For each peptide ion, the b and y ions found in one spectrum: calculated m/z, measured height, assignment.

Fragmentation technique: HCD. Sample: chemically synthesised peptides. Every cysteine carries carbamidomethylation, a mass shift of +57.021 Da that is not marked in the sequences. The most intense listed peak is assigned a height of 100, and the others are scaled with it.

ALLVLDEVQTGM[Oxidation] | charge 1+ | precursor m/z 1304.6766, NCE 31
166.053(13) (y1); 185.128(22) (b2); 223.075(17) (y2); 298.213(100) (b3); 324.122(35) (y3); 397.281(90) (b4); 452.181(31) (y4); 510.365(25) (b5);
551.249(13) (y5); 625.392(27) (b6); 680.292(2) (y6); 754.435(62) (b7); 795.319(2) (y7); 853.503(21) (b8); 908.403(3) (y8); 981.562(4) (b9);
1082.609(3) (b10)

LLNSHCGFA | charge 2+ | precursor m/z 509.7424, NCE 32
227.175(47) (b2); 237.123(15) (y2); 454.175(11) (y4); 565.309(5) (b5); 591.234(37) (y5); 678.266(18) (y6); 792.309(100) (y7); 905.393(38) (y8);
929.430(7) (b8)

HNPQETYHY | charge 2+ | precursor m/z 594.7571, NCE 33
182.081(2) (y1); 252.109(100) (b2); 319.140(40) (y2); 469.206(8) (y7²⁺); 477.220(2) (b4); 482.203(9) (y3); 504.220(5) (b8²⁺); 583.251(8) (y4);
606.263(4) (b5); 707.311(5) (b6); 712.294(7) (y5); 840.352(3) (y6); 870.374(21) (b7); 937.405(64) (y7); 1051.448(10) (y8)

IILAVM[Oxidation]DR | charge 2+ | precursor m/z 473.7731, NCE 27
175.119(4) (y1); 227.175(51) (b2); 268.628(2) (y4²⁺); 290.146(1) (y2); 304.147(1) (y5²⁺); 340.259(6) (b3); 360.689(9) (y6²⁺); 411.297(2) (b4);
417.231(2) (y7²⁺); 437.181(5) (y3); 510.365(1) (b5); 536.250(17) (y4); 607.287(35) (y5); 720.371(100) (y6); 833.455(6) (y7)

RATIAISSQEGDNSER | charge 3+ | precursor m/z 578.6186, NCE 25
175.119(6) (y1); 257.161(4) (b5²⁺); 304.162(2) (y2); 313.703(15) (b6²⁺); 339.146(2) (y6²⁺); 357.219(19) (b7²⁺); 391.194(6) (y3); 400.735(2) (b8²⁺);
403.667(3) (y7²⁺); 442.277(11) (b4); 464.764(3) (b9²⁺); 467.697(11) (y8²⁺); 505.237(12) (y4); 511.213(10) (y9²⁺); 513.314(61) (b5); 529.285(16) (b10²⁺);
554.729(8) (y10²⁺); 611.271(1) (y11²⁺); 620.263(11) (y5); 626.398(93) (b6); 677.285(100) (y6); 713.430(39) (b7); 715.847(1) (b14²⁺); 800.462(18) (b8);
806.328(73) (y7); 928.521(15) (b9); 934.386(17) (y8); 1021.418(10) (y9); 1057.564(1) (b10); 1108.450(12) (y10)

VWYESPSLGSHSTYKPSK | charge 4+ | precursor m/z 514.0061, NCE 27
147.113(12) (y1); 286.155(51) (b2); 331.198(12) (y3); 402.216(7) (y11³⁺); 449.218(8) (b3); 463.577(46) (y13³⁺); 474.251(6) (y8²⁺); 492.588(16) (y14³⁺);
517.767(6) (y9²⁺); 546.278(72) (y10²⁺); 578.261(16) (b4); 589.956(29) (y16³⁺); 602.820(53) (y11²⁺); 646.336(56) (y12²⁺); 651.983(5) (y17³⁺); 665.293(16) (b5);
694.862(61) (y13²⁺); 738.378(100) (y14²⁺); 802.899(19) (y15²⁺); 849.378(9) (b7); 884.431(4) (y16²⁺)

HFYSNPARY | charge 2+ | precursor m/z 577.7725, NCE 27
182.081(1) (y1); 285.135(75) (b2); 338.182(1) (y2); 373.666(1) (b6²⁺); 409.219(1) (y3); 448.198(8) (b3); 487.236(7) (b8²⁺); 506.272(10) (y4);
509.243(1) (y8²⁺); 535.230(2) (b4); 620.315(6) (y5); 649.273(5) (b5); 707.347(29) (y6); 817.363(1) (b7); 870.410(100) (y7); 1017.479(54) (y8)

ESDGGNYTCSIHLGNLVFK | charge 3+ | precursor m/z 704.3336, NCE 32
147.113(48) (y1); 197.128(7) (y3²⁺); 217.082(19) (b2); 294.181(100) (y2); 332.109(9) (b3); 393.250(20) (y3); 464.274(22) (y8²⁺); 520.816(7) (y9²⁺);
564.332(17) (y10²⁺); 644.348(68) (y11²⁺); 677.398(56) (y6); 694.871(90) (y12²⁺); 776.403(66) (y13²⁺); 790.482(43) (y7); 833.424(24) (y14²⁺); 861.935(24) (y15²⁺);
890.446(35) (y16²⁺); 927.541(74) (y8); 947.959(17) (y17²⁺); 1040.625(9) (y9); 1127.657(21) (y10); 1287.688(18) (y11); 1388.735(13) (y12)

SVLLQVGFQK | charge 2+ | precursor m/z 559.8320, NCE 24
147.113(7) (y1); 187.108(58) (b2); 275.171(4) (y2); 300.192(62) (b3); 353.698(4) (y6²⁺); 410.240(5) (y7²⁺); 413.276(16) (b4); 422.240(11) (y3);
466.782(53) (y8²⁺); 479.261(36) (y4); 516.316(2) (y9²⁺); 541.334(7) (b5); 578.330(41) (y5); 640.403(7) (b6); 697.424(7) (b7); 706.388(78) (y6);
819.472(78) (y7); 932.556(100) (y8); 972.551(3) (b9)

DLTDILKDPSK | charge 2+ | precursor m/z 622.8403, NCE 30
147.113(37) (y1); 229.118(25) (b2); 234.145(19) (y2); 330.166(12) (b3); 331.198(100) (y3); 445.193(19) (b4); 446.225(10) (y4); 458.261(4) (y8²⁺);
508.785(19) (y9²⁺); 558.277(11) (b5); 565.327(14) (y10²⁺); 574.320(18) (y5); 671.361(3) (b6); 687.404(25) (y6); 799.456(3) (b7); 800.488(18) (y7);
914.483(48) (b8); 915.515(42) (y8); 1016.562(28) (y9)

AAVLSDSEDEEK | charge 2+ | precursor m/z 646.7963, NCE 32
143.081(22) (b2); 147.113(21) (y1); 242.150(64) (b3); 276.155(12) (y2); 355.234(5) (b4); 405.198(8) (y3); 520.225(8) (y4); 526.225(2) (y9²⁺);
649.268(4) (y5); 736.300(24) (y6); 851.326(25) (y7); 938.359(100) (y8); 1051.443(61) (y9); 1150.511(9) (y10)

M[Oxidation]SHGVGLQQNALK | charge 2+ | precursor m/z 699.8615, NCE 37
147.113(91) (y1); 235.075(9) (b2); 260.197(58) (y2); 331.234(28) (y3); 349.668(9) (b7²⁺); 372.134(26) (b3); 413.697(32) (b8²⁺); 429.155(40) (b4);
445.277(38) (y4); 477.727(25) (b9²⁺); 528.224(39) (b5); 534.748(11) (b10²⁺); 570.267(22) (b11²⁺); 573.336(23) (y5); 582.828(68) (y11²⁺); 585.245(29) (b6);
626.344(13) (y12²⁺); 698.329(61) (b7); 701.394(19) (y6); 814.478(10) (y7); 826.388(54) (b8); 871.500(81) (y8); 954.446(21) (b9); 970.568(24) (y9);
1027.589(100) (y10); 1068.489(12) (b10); 1139.526(16) (b11); 1164.648(14) (y11); 1251.680(5) (y12)